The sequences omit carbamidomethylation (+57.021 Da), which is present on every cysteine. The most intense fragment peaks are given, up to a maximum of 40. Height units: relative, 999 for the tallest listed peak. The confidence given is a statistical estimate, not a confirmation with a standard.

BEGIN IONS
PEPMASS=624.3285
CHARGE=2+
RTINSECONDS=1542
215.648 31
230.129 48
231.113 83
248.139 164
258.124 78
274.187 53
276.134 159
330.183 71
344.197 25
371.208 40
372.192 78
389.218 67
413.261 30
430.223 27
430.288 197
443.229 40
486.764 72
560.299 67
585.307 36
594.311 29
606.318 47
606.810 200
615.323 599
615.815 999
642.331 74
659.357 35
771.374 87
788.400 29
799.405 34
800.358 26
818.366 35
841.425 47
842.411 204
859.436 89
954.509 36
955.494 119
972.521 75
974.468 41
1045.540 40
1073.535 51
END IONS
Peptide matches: {"QFIAENDRVR": "very high, 99%"}
PTMs: none
Formula: C53H86N18O17
Error: +0.5 ppm
Explained intensity: 88%
Backbone bonds with an ion: 8 of 9
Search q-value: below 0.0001
Source protein: GB1/RHD3-type G domain-containing protein (SEY1, G0RYQ1)
Protein positions: 809-818
Order taken from the database: N6-D7
Ion assignments:
a2: 248.139
b2-H2O: 258.124
y2: 274.187
b2: 276.134
y5^2: 330.183
b3-H2O: 371.208
b3-NH3: 372.192
b3: 389.218
y3-NH3: 413.261
y7^2: 430.223
y3: 430.288
b4-NH3: 443.229
y8^2: 486.764
y9^2: 560.299
precursor-H2O^2: 615.323
precursor-NH3^2: 615.815
y5-NH3: 642.331
y5: 659.357
y6-NH3: 771.374
y6: 788.400
b7-H2O: 800.358
b7: 818.366
y7-H2O: 841.425
y7-NH3: 842.411
y7: 859.436
y8-H2O: 954.509
y8-NH3: 955.494
y8: 972.521
b8: 974.468
a9: 1045.540
b9: 1073.535

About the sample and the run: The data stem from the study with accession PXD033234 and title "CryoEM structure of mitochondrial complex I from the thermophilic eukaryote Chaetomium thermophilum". The specimen is from Thermochaetoides thermophila. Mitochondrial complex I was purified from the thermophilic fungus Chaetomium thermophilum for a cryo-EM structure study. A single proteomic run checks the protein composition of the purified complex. Conditions of this sample: material: purified mitochondrial complex I. The proteins underwent trypsin digestion. Setup: Orbitrap Fusion Lumos, HCD.